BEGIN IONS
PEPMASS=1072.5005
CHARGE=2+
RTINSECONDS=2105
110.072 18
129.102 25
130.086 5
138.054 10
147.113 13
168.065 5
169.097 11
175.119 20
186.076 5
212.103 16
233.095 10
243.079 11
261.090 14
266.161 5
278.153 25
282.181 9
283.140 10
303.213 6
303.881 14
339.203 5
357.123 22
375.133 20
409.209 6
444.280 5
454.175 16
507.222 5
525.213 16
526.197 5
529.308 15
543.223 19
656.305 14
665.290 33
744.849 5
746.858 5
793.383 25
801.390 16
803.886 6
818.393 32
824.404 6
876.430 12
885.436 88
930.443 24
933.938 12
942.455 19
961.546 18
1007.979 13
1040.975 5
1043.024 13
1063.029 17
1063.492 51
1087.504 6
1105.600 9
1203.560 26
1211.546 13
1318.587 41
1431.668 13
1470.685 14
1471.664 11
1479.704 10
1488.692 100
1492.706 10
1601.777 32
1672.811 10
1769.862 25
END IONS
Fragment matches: 110.072: H immonium, 129.102: y1-H2O+, 130.086: y1-NH3+, 147.113: y1+, 169.097: int. PA, 212.103: int. NP, 233.095: a2+, 243.079: b2-H2O+, 261.090: b2+, 266.161: int. HK, 278.153: y2+, 282.181: int. PAL, 283.140: int. NPA, 339.203: int. PALG, 357.123: b3-H2O+, 375.133: b3+, 454.175: b4-H2O+, 507.222: y4+, 525.213: b5-H2O+, 526.197: b5-NH3+, 543.223: b5+, 656.305: b6+, 665.290: y6+, 744.849: y13++, 793.383: y7+, 801.390: y14++, 885.436: y16++, 930.443: y8+, 942.455: y17++, 1007.979: y18++, 1063.492: precursor-H2O++, 1203.560: y10+, 1318.587: y11+, 1431.668: y12+, 1470.685: y13-H2O+, 1471.664: y13-NH3+, 1479.704: b13+, 1488.692: y13+, 1601.777: y14+, 1672.811: y15+, 1769.862: y16+
Top hit: EMNPALGIDC[Carbamidomethyl]LHKGTNDMK
Est. probability: 99%
Other possibilities: none
Modifications: carbamidomethylation on C10
Calculated mass: 2142.9860 Da
Precursor error: +0.2 ppm
Matched intensity: 77%
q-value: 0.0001
Species: Homo sapiens
Measured neutral mass: 2142.986 Da
Order taken from the database: C10-L11, G14-T15, N16-D17

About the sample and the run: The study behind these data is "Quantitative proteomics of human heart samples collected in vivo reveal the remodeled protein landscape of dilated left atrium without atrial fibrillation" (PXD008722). The sample was taken from Homo sapiens. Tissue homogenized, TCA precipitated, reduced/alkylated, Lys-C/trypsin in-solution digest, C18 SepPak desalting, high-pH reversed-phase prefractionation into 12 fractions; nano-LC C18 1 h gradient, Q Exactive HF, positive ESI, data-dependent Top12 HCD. Sample conditions: material: right atrium biopsy; clinical group: mitral valve regurgitation; fraction: 2. The proteins were cleaved with trypsin. Fragmented using HCD.